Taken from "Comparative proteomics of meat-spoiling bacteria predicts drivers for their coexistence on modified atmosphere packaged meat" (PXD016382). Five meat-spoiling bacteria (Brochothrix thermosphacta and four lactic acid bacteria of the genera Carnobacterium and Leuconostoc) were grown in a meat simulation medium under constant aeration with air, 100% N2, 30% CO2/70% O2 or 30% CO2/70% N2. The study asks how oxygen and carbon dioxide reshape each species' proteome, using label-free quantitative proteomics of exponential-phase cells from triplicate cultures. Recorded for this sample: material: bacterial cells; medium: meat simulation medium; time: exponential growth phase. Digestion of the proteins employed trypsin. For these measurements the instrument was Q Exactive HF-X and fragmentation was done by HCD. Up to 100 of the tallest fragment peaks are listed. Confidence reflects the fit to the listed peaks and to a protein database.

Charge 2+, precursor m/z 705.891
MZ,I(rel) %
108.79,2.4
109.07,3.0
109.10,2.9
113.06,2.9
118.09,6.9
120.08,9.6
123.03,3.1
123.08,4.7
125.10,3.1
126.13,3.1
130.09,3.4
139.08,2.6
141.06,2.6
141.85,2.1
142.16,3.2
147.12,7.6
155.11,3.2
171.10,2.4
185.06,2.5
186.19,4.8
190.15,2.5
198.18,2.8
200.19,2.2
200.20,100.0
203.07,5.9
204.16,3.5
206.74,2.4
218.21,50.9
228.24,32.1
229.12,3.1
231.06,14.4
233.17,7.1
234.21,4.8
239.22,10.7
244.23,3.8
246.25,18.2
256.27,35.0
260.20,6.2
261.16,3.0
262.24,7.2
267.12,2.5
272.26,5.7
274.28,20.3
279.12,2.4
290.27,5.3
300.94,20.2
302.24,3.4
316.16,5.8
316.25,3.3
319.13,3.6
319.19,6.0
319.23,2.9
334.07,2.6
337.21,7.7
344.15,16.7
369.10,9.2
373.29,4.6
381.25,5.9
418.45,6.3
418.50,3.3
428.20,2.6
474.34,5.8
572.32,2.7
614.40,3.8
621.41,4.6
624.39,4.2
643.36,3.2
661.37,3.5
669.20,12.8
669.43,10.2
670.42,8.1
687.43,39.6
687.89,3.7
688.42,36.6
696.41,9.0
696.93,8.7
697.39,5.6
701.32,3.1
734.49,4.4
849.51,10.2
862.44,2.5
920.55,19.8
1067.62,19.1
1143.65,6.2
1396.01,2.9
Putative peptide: DDLFADLFTLLK
Match probability: 99%
Modified residues: none
Formula: C67H103N13O20
Calculated monoisotopic mass: 1409.7442 Da
Explained intensity: 18%
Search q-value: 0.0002
Residues whose order the peaks leave open: none
Peak identities: 120.08 (immonium F), 130.09 (y1-NH3), 147.12 (y1), 203.07 (a2), 231.06 (b2), 260.20 (y2), 316.16 (a3), 344.15 (b3), 373.29 (y3), 474.34 (y4), 621.41 (y5), 734.49 (y6), 849.51 (y7), 920.55 (y8), 1067.62 (y9)